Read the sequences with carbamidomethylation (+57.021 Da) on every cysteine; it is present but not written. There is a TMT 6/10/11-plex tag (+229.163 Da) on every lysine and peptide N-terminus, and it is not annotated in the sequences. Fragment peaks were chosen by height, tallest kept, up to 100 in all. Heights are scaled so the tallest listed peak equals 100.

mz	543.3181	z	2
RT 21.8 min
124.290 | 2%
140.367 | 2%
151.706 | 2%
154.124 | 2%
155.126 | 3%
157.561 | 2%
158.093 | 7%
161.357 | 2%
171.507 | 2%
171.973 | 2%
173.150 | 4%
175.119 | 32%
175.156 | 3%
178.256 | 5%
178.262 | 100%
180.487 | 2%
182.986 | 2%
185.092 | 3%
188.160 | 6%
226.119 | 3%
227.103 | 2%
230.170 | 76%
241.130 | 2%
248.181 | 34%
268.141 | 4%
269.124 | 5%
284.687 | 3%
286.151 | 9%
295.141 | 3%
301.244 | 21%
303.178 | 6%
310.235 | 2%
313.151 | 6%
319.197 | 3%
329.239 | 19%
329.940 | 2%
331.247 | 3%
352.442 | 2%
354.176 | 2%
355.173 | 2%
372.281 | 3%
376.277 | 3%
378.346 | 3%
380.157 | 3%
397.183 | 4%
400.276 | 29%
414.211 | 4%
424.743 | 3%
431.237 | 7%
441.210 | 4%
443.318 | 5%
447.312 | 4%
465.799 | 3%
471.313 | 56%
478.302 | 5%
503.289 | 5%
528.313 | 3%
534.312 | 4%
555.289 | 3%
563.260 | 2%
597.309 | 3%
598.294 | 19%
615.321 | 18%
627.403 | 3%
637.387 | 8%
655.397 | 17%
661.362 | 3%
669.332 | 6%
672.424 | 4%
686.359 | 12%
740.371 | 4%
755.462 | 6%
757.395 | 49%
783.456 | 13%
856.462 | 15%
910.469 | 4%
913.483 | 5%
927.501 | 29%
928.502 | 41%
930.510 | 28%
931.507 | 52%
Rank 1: VAAPSQQR
Conf.: confident
Modified residues: only the fixed ones | Chemical formula: C43[13C]4H81N14[15N]O14 | Theoretical neutral mass: 1084.6192 Da | Precursor error: +2.3 ppm | Bonds covered: 6 of 7 | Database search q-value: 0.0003 | Protein: Cytosolic iron-sulfur assembly component 3 (Ciao3, G3HBU9) | Organism: Cricetulus griseus
Fragment matches: 175.119 y1, 303.178 y2, 431.237 y3, 615.321 y5, 686.359 y6, 757.395 y7, 329.239 b1, 400.276 b2, 471.313 b3, 655.397 b5, 783.456 b6, 158.093 y1-NH3, 286.151 y2-NH3, 414.211 y3-NH3, 597.309 y5-H2O, 598.294 y5-NH3, 669.332 y6-NH3, 740.371 y7-NH3, 637.387 b5-H2O, 301.244 a1, 372.281 a2, 443.318 a3, 627.403 a5, 755.462 a6, 534.312 precursor-H2O 2+, 295.141 PSQ-H2O internal, 313.151 PSQ internal, 441.210 PSQQ internal, 230.170 cleaved tag

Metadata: Origin (species): Cricetulus griseus. Recorded for this sample: tmt channels: CHO-K1-IgG cells, CHL-YN-IgG cells, lung tissue (triplicates); fraction: 24. Cleaved with trypsin. MS instrument: Orbitrap Fusion Lumos | fragmentation: HCD.